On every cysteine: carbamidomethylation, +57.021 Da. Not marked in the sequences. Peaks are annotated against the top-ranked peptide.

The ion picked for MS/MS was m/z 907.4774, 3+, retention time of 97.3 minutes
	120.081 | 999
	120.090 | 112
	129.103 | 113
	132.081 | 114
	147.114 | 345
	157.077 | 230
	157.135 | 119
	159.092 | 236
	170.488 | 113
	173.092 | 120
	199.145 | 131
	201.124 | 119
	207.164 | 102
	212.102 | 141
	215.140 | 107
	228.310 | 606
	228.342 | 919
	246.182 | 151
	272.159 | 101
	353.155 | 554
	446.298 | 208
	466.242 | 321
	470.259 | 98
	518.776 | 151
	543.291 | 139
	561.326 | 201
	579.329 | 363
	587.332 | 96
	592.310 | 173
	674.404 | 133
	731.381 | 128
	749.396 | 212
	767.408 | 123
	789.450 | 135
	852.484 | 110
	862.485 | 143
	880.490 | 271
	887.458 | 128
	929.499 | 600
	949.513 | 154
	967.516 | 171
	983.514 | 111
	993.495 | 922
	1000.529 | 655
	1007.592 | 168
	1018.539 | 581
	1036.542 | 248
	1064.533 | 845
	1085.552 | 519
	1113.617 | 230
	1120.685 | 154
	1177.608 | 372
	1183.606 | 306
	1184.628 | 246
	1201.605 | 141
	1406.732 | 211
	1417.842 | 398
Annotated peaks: y1+ = 147.114; y2+ = 246.182; y4+ = 446.298; y5+ = 561.326; y6+ = 674.404; y7+ = 789.450; y9+ = 993.495; y10+ = 1064.533; y11+ = 1177.608; y14+ = 1406.732; y23++ = 1184.628; b3+ = 353.155; b4+ = 466.242; b5+ = 579.329; b7+ = 767.408; b8+ = 880.490; b9+ = 967.516; b11+ = 1201.605; y1-H2O+ = 129.103; y4-NH3++ = 215.140; y5-H2O++ = 272.159; y9-CH4SO+ = 929.499; y10-CH4SO+ = 1000.529; y11-CH4SO+ = 1113.617; b7-H2O+ = 749.396; b8-H2O+ = 862.485; b9-H2O+ = 949.513; b10-H2O+ = 1036.542; b10-H2O++ = 518.776; b11-H2O+ = 1183.606; b11-H2O++ = 592.310; internal TA = 173.092; internal LS = 201.124; Imm-F = 120.081
Ranked matches:
* TNHILSTLSSFLGTALAGM[Oxidation]DLDSLVK 99%
Modifications: oxidation on M19
Theoretical neutral mass: 2719.4102 Da
Mass error: +0.1 ppm
Cleavages seen: 17 of 25
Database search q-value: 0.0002
Residues whose order the peaks leave open: T1-H3, S6-T7, S10-F11, G13-A15, G18-M19, S23-L24

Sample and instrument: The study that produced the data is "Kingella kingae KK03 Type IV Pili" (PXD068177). Taxonomy: Kingella kingae PYKK081. Pili sheared from plate-grown bacteria, ultracentrifuged and ammonium sulfate precipitated; PreOmics iST in-solution LysC/trypsin digestion; nano UPLC on Orbitrap Exploris 480, data-dependent acquisition; MaxQuant search. The sample: strain: KK03; genotype: wild type; material: purified type IV pili; medium: chocolate agar. For digestion, trypsin was used. Spectra from Orbitrap Exploris 480.